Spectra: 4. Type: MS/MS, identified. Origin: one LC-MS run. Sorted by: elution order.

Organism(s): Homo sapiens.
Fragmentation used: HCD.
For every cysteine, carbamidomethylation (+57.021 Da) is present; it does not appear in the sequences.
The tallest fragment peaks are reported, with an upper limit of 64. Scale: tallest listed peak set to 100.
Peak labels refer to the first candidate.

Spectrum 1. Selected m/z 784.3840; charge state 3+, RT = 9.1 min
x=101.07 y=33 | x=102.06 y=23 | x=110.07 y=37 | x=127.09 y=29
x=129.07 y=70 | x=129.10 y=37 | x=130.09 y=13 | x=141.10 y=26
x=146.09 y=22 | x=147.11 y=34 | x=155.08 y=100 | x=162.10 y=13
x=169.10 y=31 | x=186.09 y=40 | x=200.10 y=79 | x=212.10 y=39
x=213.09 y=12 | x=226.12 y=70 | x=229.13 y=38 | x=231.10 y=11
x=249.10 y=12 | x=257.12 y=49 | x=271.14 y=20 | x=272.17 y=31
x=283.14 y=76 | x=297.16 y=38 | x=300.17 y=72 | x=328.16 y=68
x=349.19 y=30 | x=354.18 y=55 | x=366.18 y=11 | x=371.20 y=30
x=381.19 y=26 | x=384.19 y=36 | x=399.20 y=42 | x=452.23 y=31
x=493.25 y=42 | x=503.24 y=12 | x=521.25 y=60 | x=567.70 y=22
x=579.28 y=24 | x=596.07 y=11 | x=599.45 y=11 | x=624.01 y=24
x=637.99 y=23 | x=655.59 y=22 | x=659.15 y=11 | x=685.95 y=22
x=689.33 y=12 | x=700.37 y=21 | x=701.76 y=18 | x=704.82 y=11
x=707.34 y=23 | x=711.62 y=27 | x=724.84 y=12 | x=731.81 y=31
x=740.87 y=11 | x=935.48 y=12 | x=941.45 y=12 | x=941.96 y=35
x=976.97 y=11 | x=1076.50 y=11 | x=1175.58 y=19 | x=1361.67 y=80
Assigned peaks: y1 +K at 147.11; y3 +AM at 349.19; y5 +TE at 579.28; y6 +Q at 707.34; y6++ at 354.18; y14 at 1361.67; y19++ at 941.45; y20++ +A at 976.97; b2 +AG at 129.07; b3 +A at 200.10; b4 +G at 257.12; b5 +A at 328.16; b6 +A at 399.20; y1-H2O at 129.10; y1-NH3 at 130.09; y6-H2O at 689.33; y12-H2O at 1175.58; y15-H2O++ at 740.87; b6-H2O at 381.19; b7-H2O at 452.23; a2 at 101.07; a4 at 229.13; a5 at 300.17; a6 at 371.20; internal GAG at 186.09; internal AGAA at 271.14; internal PASQ at 384.19; internal PASQH at 521.25; imm. E at 102.06; imm. H at 110.07
Best candidate: AGAGAAAPASQHPATGTGAVQTEAMK, 90%
Calculated monoisotopic mass: 2350.1336 Da; Mass error: -1.4 ppm; Protein: Caprin-1 (CAPRIN1, Q14444); Taxon: Homo sapiens

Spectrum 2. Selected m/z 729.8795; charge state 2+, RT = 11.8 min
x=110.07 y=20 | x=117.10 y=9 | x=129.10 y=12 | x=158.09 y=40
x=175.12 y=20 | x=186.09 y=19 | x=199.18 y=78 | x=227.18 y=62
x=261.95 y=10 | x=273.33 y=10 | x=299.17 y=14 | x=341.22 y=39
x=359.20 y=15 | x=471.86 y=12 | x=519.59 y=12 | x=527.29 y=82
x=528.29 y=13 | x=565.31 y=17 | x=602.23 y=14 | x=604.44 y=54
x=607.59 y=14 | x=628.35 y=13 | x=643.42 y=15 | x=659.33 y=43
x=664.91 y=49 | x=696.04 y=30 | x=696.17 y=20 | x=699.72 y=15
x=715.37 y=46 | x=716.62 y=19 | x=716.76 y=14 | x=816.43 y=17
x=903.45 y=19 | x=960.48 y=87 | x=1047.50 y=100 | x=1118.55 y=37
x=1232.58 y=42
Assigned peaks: y1 +R at 175.12; y3 +PS at 359.20; y5 +PA at 527.29; y6 +T at 628.35; y7 +S at 715.37; y8 +T at 816.43; y9 +S at 903.45; y10 +G at 960.48; y11 +S at 1047.50; y12 +A at 1118.55; y13 +N at 1232.58; b2 +LL at 227.18; b3 +N at 341.22; y1-NH3 at 158.09; a2 at 199.18; internal NA at 186.09; internal LNA at 299.17
Best candidate: LLNASGSTSTPAPSR, 99%
Calculated monoisotopic mass: 1457.7474 Da; Mass error: -2.0 ppm; Protein: ATP-citrate synthase (ACLY, P53396); Taxon: Homo sapiens

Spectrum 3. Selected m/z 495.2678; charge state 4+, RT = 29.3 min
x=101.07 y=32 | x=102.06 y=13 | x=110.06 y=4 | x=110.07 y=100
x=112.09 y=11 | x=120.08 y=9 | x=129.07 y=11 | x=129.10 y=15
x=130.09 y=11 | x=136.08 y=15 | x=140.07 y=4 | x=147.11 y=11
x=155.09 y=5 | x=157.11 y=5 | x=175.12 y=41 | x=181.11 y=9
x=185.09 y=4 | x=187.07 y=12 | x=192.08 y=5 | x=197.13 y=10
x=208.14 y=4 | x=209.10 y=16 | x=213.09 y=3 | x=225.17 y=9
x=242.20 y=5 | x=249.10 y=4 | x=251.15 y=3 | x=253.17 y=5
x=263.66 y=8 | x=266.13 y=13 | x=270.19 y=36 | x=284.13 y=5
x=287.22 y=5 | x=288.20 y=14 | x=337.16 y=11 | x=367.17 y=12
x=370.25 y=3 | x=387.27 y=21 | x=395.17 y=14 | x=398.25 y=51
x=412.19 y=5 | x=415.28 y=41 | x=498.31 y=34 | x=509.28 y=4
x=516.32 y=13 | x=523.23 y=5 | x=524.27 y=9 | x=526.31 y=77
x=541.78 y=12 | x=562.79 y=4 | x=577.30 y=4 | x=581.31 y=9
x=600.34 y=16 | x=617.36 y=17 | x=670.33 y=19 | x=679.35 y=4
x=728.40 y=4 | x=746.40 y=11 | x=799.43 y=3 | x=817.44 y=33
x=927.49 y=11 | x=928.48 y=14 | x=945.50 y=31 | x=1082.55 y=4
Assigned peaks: y1 +R at 175.12; y2 +L at 288.20; y3 +V at 387.27; y4 +E at 516.32; y5 +T at 617.36; y6 +E at 746.40; y7 +A at 817.44; y8 +Q at 945.50; y9 +H at 1082.55; y9++ at 541.78; y10++ +A at 577.30; y12++ +GE at 670.33; b2 +RL at 270.19; b3 +Q at 398.25; b4 +Q at 526.31; b4++ at 263.66; b10++ at 581.31; y1-H2O at 157.11; y5-NH3 at 600.34; y6-H2O at 728.40; y7-H2O at 799.43; y8-H2O at 927.49; y8-NH3 at 928.48; b2-NH3 at 253.17; b4-NH3 at 509.28; a2 at 242.20; a3 at 370.25; a4 at 498.31; internal AH-CO at 181.11; internal GE at 187.07; internal AH at 209.10; internal HQ at 266.13; internal AHQ at 337.16; internal GEAH at 395.17; imm. Q at 101.07; imm. E at 102.06; imm. H at 110.07; imm. R-NH3 at 112.09
Best candidate: RLQQLGEAHQAETEVLR, 99%
Calculated monoisotopic mass: 1977.0392 Da; Mass error: +1.5 ppm; Protein: Nuclear mitotic apparatus protein 1 (NUMA1, Q14980); Taxon: Homo sapiens

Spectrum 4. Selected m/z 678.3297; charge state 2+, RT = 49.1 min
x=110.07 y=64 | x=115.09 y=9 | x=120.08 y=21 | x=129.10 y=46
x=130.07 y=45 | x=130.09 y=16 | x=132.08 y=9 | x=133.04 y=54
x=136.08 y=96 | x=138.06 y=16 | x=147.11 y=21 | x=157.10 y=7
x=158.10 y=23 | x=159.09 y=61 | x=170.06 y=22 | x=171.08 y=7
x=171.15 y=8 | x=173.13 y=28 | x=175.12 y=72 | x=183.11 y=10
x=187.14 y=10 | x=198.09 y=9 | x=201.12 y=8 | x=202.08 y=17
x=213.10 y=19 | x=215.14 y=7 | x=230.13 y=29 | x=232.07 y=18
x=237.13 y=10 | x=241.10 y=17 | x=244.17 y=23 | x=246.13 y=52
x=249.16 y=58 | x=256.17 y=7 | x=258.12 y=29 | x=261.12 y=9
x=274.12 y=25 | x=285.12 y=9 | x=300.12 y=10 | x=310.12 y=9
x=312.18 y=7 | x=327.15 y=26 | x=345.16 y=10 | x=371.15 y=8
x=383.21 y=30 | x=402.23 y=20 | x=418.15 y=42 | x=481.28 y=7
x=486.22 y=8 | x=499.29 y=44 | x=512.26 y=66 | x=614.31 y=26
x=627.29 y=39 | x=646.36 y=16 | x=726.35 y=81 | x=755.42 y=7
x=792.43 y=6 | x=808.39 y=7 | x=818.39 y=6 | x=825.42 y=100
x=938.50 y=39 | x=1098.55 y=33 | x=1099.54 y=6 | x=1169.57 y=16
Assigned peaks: y1 +R at 175.12; y2 +H at 312.18; y3 +A at 383.21; y4 +E at 512.26; y5 +D at 627.29; y6 +V at 726.35; y7 +V at 825.42; y8 +L at 938.50; y10 +AC at 1169.57; b2 +WA at 258.12; b3 +C at 418.15; y7-NH3 at 808.39; a2 at 230.13; internal AC at 232.07; internal CL-CO at 246.13; internal CL at 274.12; internal ACL at 345.16; imm. H at 110.07; imm. C(cam) at 133.04; imm. W at 159.09
Best candidate: WACLVVDEAHR, 99%
Calculated monoisotopic mass: 1354.6452 Da; Mass error: -0.3 ppm